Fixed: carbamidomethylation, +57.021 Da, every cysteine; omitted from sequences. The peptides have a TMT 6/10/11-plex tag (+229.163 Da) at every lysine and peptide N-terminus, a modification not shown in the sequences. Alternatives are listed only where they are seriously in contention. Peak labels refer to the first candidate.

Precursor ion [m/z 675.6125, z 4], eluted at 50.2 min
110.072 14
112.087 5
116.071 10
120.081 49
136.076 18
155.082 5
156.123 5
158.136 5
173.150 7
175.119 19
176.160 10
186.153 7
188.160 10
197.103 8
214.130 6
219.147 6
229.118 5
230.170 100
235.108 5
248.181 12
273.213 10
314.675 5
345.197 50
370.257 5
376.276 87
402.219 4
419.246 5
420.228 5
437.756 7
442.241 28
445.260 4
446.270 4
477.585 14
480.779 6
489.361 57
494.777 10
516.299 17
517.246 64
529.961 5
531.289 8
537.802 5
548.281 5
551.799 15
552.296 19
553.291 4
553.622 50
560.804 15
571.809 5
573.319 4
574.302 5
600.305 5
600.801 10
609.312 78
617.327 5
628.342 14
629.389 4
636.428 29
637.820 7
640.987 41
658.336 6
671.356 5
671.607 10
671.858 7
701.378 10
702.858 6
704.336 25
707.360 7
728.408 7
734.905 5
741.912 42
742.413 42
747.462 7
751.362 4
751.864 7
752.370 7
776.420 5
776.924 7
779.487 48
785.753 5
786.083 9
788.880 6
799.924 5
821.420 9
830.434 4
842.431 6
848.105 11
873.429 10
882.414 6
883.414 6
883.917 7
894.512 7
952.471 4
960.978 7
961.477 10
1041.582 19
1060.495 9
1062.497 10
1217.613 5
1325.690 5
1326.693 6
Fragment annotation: 376.276 = y1+, 489.361 = y2+, 636.428 = y3+, 779.487 = y4+, 894.512 = y5+, 1041.582 = y6+, 741.912 = y10++, 728.408 = y14+++, 785.753 = y16+++, 345.197 = b1+, 402.219 = b2+, 517.246 = b3+, 437.756 = b4++, 494.777 = b5++, 551.799 = b6++, 1217.613 = b7+, 609.312 = b7++, 637.820 = b8++, 477.585 = b9+++, 553.622 = b11+++, 960.978 = b13++, 640.987 = b13+++, 600.305 = b7-H2O++, 600.801 = b7-NH3++, 707.360 = b9-NH3++, 821.420 = b11-NH3++, 952.471 = b13-NH3++, 671.356 = prec-NH3++++, 214.130 = internal GR, 229.118 = internal ID, 442.241 = internal DGRI, 701.378 = internal DKNN, 112.087 = R-NH3 immonium, 120.081 = F immonium, 230.170 = cleaved tag, 552.296 = b6++ isotope, 671.607 = prec-NH3++++ isotope, 671.858 = prec-NH3++++ 2nd isotope, 742.413 = y10++ isotope, 786.083 = y16+++ isotope, 961.477 = b13++ isotope
Proposed peptide: DGDKNNDGRIDFDE[Methyl]FLK
Match confidence: 90%
Chemical formula: C110[13C]12H190N27[15N]3O38
Calculated mass: 2698.4171 Da
Bond coverage: 15 of 16
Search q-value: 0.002
Protein's organism: Mus musculus
Order taken from the database: I10-D11

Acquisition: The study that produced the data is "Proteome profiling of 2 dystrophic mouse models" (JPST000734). The sample analysed here came from Mus musculus. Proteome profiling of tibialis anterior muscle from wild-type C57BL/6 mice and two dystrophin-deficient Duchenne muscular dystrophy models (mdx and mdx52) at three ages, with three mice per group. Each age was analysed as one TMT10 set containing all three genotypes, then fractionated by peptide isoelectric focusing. The sample: strain: C57BL/6 background; material: tibialis anterior muscle; health: mixed: healthy and Duchenne muscular dystrophy models; multiplexed genotypes: wild type, mdx, mdx52 (3 mice each); fraction: IEF fraction 24. Enzymatic digestion was performed using trypsin. Precursors were fragmented using HCD; instrument: Q Exactive.